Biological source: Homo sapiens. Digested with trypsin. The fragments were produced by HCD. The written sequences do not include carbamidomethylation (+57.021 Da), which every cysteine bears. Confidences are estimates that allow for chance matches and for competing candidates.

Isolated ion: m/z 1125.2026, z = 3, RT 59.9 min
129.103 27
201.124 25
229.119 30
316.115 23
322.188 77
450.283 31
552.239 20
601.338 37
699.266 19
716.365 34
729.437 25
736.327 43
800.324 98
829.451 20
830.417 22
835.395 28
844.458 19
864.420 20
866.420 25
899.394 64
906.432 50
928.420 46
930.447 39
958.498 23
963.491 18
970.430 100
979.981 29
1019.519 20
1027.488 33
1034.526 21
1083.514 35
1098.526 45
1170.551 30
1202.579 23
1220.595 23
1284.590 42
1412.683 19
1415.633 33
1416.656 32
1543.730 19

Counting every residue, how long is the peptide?
Residues: 29.

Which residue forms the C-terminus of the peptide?
Arginine (R).

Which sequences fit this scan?
KKMDLIDLEDETIDAEVMNSLAVTM[+15.9949]DDFR, 0.99

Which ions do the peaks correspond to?
| m/z | ion |
|---|---|
| 322.188 | y(2)+ |
| 552.239 | y(4)+ |
| 699.266 | y(5)+ |
| 800.324 | y(6)+ |
| 899.394 | y(7)+ |
| 970.430 | y(8)+ |
| 1083.514 | y(9)+ |
| 1170.551 | y(10)+ |
| 1284.590 | y(11)+ |
| 1415.633 | y(12)+ |
| 129.103 | b(2)++ |
| 729.437 | b(6)+ |
| 844.458 | b(7)+ |
| 716.365 | b(12)++ |
| 830.417 | b(14)++ |
| 930.447 | b(16)++ |
| 979.981 | b(17)++ |
| 1202.579 | b(21)++ |
| 736.327 | y(6)-CH4SO+ |
| 835.395 | y(7)-CH4SO+ |
| 906.432 | y(8)-CH4SO+ |
| 1019.519 | y(9)-CH4SO+ |
| 1220.595 | y(11)-CH4SO+ |
| 201.124 | int SL |
| 229.119 | int DL |
| 316.115 | int DAE |

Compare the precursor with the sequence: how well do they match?
theoretical_mz=1125.1998; error=+2.5 ppm.